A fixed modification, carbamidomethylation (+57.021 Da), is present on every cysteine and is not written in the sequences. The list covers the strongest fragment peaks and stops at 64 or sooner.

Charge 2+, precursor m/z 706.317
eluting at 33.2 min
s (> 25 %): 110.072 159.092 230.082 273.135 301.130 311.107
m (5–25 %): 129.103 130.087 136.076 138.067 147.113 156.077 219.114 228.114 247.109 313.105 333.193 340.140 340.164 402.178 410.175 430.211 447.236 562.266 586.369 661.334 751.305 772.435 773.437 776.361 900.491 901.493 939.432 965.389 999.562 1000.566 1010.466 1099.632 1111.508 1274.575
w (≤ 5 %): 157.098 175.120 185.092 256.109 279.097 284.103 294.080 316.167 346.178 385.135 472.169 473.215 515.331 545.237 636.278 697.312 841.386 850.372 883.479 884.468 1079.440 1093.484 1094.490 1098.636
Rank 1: HYTAYDVDNWK
Confidence: almost certain
Modifications: none
Formula: C65H86N16O20
Calculated mass: 1410.6204 Da
Cleavages seen: 10 of 10
Measured neutral mass: 1410.619 Da
Order not shown by the fragments: none
Matched peaks:
147.113,y1
333.193,y2
447.236,y3
562.266,y4
661.334,y5
776.361,y6
939.432,y7
1010.466,y8
1111.508,y9
1274.575,y10
301.130,b2
402.178,b3
473.215,b4
636.278,b5
751.305,b6
850.372,b7
965.389,b8
1079.440,b9
129.103,y1-H2O
130.087,y1-NH3
316.167,y2-NH3
430.211,y3-NH3
545.237,y4-NH3
1093.484,y9-H2O
1094.490,y9-NH3
273.135,a2
697.312,parent-H2O²⁺
279.097,internal YD
110.072,imm(H)
136.076,imm(Y)
159.092,imm(W)
Likely co-fragmented peptide: YM(ox)VVQGEAGAVIR, 2+, precursor 704.87. Ions: y1 175.120, b2 311.107, b3 410.175, y5 515.331, y6 586.369, y8 772.435, y9 900.491, y10 999.562, y11 1098.636

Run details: Apoplastic fluid or o-chlorophenol-extracted culture medium proteins (or gel pieces) reduced with TCEP, alkylated, Lys-C/trypsin digested, C18 desalted; flagellin digests extracted without trypsin. Nano-LC C18, Q Exactive DDA, HCD top10. The sample: organism: Arabidopsis thaliana; strain: Columbia; material: submerged culture medium; genotype: wild type; medium: B5 liquid medium with 1% sucrose; extract: Lys-C/trypsin digest. Digestion: trypsin. The instrument in this experiment was Q Exactive; ions were fragmented by HCD.